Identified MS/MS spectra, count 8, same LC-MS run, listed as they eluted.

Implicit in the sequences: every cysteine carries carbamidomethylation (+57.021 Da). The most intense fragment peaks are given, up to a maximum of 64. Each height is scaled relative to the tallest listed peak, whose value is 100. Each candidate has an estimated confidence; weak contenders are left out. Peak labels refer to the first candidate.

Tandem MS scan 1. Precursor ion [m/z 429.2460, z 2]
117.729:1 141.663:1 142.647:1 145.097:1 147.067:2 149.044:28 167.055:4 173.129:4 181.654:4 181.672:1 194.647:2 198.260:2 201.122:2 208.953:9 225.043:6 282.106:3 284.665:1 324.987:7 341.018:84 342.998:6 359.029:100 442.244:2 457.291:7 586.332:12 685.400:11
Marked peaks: 457.291 y4+, 586.332 y5+ +E, 685.400 y6+ +V, 284.665 y5-H2O++, 145.097 a2+
Peptide call: ATVEGRPK (highly likely, 90%)
Molecular formula: C36H64N12O12
Calculated mass: 856.4767 Da
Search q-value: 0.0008

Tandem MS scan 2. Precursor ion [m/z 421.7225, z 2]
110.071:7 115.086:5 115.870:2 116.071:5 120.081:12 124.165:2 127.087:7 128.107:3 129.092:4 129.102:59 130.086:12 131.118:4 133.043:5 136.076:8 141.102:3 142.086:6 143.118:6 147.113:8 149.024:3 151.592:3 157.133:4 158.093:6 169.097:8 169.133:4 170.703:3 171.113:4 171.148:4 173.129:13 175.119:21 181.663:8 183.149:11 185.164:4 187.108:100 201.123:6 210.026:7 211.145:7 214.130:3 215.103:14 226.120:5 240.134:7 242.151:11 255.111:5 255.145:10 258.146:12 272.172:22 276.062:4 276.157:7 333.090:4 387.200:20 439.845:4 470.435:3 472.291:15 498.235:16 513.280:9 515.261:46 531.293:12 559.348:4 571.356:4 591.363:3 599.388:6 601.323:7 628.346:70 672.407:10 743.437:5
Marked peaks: 116.071 y1+ +P, 272.172 y2+ +R, 387.200 y3+ +D, 515.261 y4+ +Q, 628.346 y5+ +L, 215.103 b2+ +DV, 255.145 y2-NH3+, 498.235 y4-NH3+, 187.108 a2+, 242.151 LQ internal, 513.280 LQDR internal
Peptide call: DVLQDRP (almost certain, 98%)
Molecular formula: C35H59N11O13
Calculated mass: 841.4294 Da
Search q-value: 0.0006

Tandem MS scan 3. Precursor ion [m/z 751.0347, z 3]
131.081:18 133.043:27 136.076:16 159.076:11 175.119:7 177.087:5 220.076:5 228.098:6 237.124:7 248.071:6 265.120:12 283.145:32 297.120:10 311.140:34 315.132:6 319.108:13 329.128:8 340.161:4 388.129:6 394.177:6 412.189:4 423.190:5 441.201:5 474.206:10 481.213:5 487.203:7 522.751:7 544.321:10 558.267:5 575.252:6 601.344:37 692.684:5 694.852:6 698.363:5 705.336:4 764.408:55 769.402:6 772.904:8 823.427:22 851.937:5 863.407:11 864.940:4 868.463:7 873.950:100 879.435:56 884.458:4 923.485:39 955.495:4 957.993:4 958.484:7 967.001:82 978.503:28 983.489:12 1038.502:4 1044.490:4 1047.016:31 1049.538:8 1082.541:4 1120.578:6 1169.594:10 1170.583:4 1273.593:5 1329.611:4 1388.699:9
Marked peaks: 175.119 y1+ +R, 544.321 y5+, 601.344 y6+ +G, 764.408 y7+ +Y, 879.435 y8+ +D, 978.503 y9+ +V, 1049.538 y10+ +A, 1120.578 y11+ +A, 1388.699 y14+ +PGN, 694.852 y14++, 772.904 y15++ +R, 823.427 y16++ +T, 873.950 y17++ +T, 923.485 y18++ +V, 967.001 y19++ +S, 1047.016 y20++ +C, 1082.541 y21++ +A, 159.076 b2+ +SA, 319.108 b3+ +C, 863.407 b8+, 1273.593 b13+, 864.940 y17-H2O++, 957.993 y19-H2O++, 958.484 y19-NH3++, 1038.502 y20-NH3++, 388.129 b4-H2O+, 487.203 b5-H2O+, 131.081 a2+, 220.076 CS-CO internal, 248.071 CS internal, 340.161 PGNA internal, 133.043 immonium C(cam), 136.076 immonium Y
Peptide call: SACSVTTRPGNAAVDYGGAQIR (almost certain, 99%)
Molecular formula: C92H151N31O33S
Calculated mass: 2250.0811 Da
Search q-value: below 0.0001

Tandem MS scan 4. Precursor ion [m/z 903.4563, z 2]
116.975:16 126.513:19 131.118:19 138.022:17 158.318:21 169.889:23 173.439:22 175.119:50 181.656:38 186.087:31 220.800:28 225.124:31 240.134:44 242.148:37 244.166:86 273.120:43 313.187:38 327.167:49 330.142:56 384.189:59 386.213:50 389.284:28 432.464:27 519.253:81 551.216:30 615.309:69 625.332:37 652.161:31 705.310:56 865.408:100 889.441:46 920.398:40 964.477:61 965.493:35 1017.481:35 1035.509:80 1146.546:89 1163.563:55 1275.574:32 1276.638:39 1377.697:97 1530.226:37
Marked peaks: 244.166 y2+ +PK, 615.309 y6+, 865.408 y8+ +SY, 964.477 y9+ +V, 1035.509 y10+ +A, 1163.563 y11+ +Q, 1276.638 y12+ +L, 1377.697 y13+ +T, 273.120 b3+ +SGQ, 330.142 b4+ +G, 1017.481 y10-H2O+, 1146.546 y11-NH3+, 625.332 b7-H2O+, 186.087 GQ internal, 242.148 LQ internal, 313.187 LQA internal
Peptide call: SGQGVTLQAVSYGNEAPK (almost certain, 99%)
Molecular formula: C77H124N22O28
Calculated mass: 1804.8955 Da
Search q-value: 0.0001

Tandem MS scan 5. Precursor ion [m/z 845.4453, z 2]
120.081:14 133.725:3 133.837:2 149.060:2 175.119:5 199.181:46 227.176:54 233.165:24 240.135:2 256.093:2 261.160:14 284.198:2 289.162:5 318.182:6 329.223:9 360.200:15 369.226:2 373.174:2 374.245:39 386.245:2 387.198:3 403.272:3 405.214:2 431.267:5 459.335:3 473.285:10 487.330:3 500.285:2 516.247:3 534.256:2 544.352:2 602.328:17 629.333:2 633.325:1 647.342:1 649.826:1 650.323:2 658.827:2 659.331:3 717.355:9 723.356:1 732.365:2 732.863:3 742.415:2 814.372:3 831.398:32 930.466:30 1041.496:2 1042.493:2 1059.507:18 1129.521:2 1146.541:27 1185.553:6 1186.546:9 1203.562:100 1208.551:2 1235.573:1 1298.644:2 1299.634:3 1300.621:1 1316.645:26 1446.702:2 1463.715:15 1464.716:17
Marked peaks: 175.119 y1+ +R, 289.162 y2+ +N, 360.200 y3+ +A, 473.285 y4+ +I, 602.328 y5+ +E, 717.355 y6+ +D, 831.398 y7+ +N, 930.466 y8+ +V, 1059.507 y9+ +E, 1146.541 y10+ +S, 1203.562 y11+ +G, 1316.645 y12+ +L, 658.827 y12++, 1463.715 y13+ +F, 732.365 y13++, 227.176 b2+ +II, 374.245 b3+ +F, 487.330 b4+ +L, 544.352 b5+ +G, 814.372 y7-NH3+, 1041.496 y9-H2O+, 1129.521 y10-NH3+, 1185.553 y11-H2O+, 1186.546 y11-NH3+, 1298.644 y12-H2O+, 649.826 y12-H2O++, 1446.702 y13-NH3+, 723.356 y13-H2O++, 742.415 b7-H2O+, 199.181 a2+, 459.335 a4+, 233.165 IF-CO internal, 261.160 IF internal, 318.182 FLG internal, 373.174 GSEV internal, 405.214 FLGS internal, 431.267 IFLG internal, 120.081 immonium F, 650.323 y12-H2O++ 13C, 659.331 y12++ 13C, 732.863 y13++ 13C, 1042.493 y9-H2O+ 13C, 1464.716 y13+ 13C
Peptide call: IIFLGSEVNDEIANR (almost certain, 99%)
Molecular formula: C74H120N20O25
Calculated mass: 1688.8733 Da
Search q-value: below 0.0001

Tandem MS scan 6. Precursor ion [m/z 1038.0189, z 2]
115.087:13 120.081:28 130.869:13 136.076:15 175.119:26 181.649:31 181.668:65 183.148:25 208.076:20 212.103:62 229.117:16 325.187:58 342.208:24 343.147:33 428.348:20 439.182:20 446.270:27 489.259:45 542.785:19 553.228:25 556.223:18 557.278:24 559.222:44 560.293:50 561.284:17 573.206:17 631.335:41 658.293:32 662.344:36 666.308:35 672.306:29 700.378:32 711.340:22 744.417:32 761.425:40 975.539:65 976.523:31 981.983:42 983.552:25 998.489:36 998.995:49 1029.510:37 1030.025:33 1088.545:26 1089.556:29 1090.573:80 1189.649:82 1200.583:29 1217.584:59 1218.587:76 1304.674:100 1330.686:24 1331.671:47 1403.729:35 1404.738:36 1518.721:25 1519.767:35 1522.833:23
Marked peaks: 175.119 y1+ +R, 446.270 y4+ +AIS, 662.344 y6+ +SE, 761.425 y7+ +V, 975.539 y9+ +TI, 1090.573 y10+ +D, 1189.649 y11+ +V, 1304.674 y12+ +D, 1403.729 y13+ +V, 325.187 b3+ +LPN, 557.278 b5+ +MT, 672.306 b6+ +D, 183.148 a2+, 1029.510 precursor-NH3++, 559.222 PNMTD internal, 1404.738 y13+ 13C
Peptide call: LPNMTDVDVDTIVSEAISR (almost certain, 99%)
Molecular formula: C87H147N23O33S
Calculated mass: 2074.0252 Da
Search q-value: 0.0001
Probable second peptide in the scan: IDIAFNNAGISPPEDNLIENTELAAWQR/3 at m/z 1037.85, with 229.117 b2+, 489.259 y3+, 560.293 y4+, 631.335 y5+, 744.417 y6+, 1088.545 y9+, 1217.584 y10+

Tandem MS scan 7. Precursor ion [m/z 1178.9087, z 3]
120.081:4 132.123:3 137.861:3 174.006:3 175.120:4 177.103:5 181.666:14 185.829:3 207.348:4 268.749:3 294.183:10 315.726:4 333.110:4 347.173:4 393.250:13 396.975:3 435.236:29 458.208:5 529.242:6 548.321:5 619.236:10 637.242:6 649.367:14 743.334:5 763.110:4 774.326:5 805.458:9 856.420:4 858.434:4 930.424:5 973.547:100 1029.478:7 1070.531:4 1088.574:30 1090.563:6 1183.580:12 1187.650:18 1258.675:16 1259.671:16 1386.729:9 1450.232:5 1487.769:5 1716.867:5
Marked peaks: 175.120 y1+ +R, 435.236 y3+ +PY, 548.321 y4+ +L, 649.367 y5+ +T, 805.458 y7+ +GV, 973.547 y9+ +PA, 1088.574 y10+ +D, 1187.650 y11+ +V, 1258.675 y12+ +A, 1386.729 y13+ +Q, 1487.769 y14+ +T, 858.434 y16++ +PM, 637.242 b6+, 930.424 b9+ +PPV, 1029.478 b10+ +V, 619.236 b6-H2O+, 177.103 a2+, 294.183 PPV internal, 347.173 FAQ internal, 393.250 PPVV internal, 458.208 PMTQ internal, 529.242 PMTQA internal, 120.081 immonium F, 1259.671 y12+ 13C
Peptide call: GFDDTTPPVVFAQSGWNPMTQAVDPAGVTLPYR (highly likely, 90%)
Molecular formula: C160H236N40O49S
Calculated mass: 3533.6926 Da
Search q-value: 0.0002

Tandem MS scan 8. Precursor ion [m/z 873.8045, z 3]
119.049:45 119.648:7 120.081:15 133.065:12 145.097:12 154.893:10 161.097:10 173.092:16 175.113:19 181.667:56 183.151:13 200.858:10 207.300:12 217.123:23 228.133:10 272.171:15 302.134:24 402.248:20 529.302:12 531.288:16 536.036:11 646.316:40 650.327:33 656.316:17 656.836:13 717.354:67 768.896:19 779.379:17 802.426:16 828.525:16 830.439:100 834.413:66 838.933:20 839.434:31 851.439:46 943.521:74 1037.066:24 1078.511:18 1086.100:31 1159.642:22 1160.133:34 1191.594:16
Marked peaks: 402.248 y3+ +INR, 531.288 y4+ +E, 646.316 y5+ +D, 717.354 y6+ +A, 830.439 y7+ +L, 943.521 y8+ +L, 1086.100 y19++, 1159.642 y20++ +F, 173.092 b2+ +TA, 302.134 b3+ +E, 851.439 b7+, 838.933 b15++, 834.413 b7-NH3+, 145.097 a2+, 228.133 NL internal, 120.081 immonium F, 839.434 b15++ 13C
Peptide call: TAEFVFRPGPVFTNLLLADEINR (highly likely, 90%)
Molecular formula: C121H187N31O34
Calculated mass: 2618.3857 Da
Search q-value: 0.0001

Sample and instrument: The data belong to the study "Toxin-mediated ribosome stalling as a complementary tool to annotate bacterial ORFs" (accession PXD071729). Organism of origin: Mycobacterium tuberculosis H37Rv. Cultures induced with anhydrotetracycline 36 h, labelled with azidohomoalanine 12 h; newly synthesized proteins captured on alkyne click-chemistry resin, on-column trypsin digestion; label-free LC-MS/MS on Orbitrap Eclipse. Digested with trypsin. Mass spectrometer: Orbitrap Eclipse.